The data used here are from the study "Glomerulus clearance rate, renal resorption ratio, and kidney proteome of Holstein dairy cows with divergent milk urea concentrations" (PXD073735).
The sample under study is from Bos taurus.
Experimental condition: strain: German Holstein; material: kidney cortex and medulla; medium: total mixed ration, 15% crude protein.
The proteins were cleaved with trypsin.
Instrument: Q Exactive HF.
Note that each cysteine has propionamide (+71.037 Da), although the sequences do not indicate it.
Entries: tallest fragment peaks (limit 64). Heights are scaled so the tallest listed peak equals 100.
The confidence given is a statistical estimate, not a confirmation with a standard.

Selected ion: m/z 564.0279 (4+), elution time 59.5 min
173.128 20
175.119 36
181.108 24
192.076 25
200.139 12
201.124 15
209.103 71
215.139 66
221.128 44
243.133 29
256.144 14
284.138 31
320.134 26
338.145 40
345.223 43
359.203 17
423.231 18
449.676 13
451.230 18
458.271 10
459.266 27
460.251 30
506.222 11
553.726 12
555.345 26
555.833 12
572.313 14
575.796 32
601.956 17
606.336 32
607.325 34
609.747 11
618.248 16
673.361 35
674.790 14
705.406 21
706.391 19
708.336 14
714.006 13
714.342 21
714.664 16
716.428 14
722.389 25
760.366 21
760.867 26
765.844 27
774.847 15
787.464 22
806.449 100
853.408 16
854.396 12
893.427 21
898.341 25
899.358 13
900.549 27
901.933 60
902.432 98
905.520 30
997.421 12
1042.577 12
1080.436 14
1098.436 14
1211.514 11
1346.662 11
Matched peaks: y1 175.12; a2 215.14; b2 243.13; int EAH-H2O 320.13; int EAH 338.15; y3 345.22; a4 423.23; b4 451.23; y4 459.27; y5 606.34; b11²⁺ 674.79; y6 705.41; y18³⁺ 714.01; y18³⁺ M+1 714.34; y13²⁺ 760.37; y13²⁺ M+1 760.87; b13-H2O²⁺ 765.84; b13²⁺ 774.85; y7 806.45; y14²⁺ 853.41; y15-NH3²⁺ 893.43; y15²⁺ 901.93; y15²⁺ M+1 902.43; y8 905.52; y9 1042.58; b10 1211.51
Rank 1: LEAHPWCSSEHVTVFNGIR
How sure: very strong, 99%
Modifications: only the fixed ones
Intensity explained: 52%
Cleavages seen: 13 of 18
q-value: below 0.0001
Organism: Bos taurus
Neutral mass: 2252.082 Da
Another precursor seems to contribute: TFSLDKDIVTNVSPR/3 at m/z 564.64, with y3 359.20; y4 458.27; y5 572.31; y6 673.36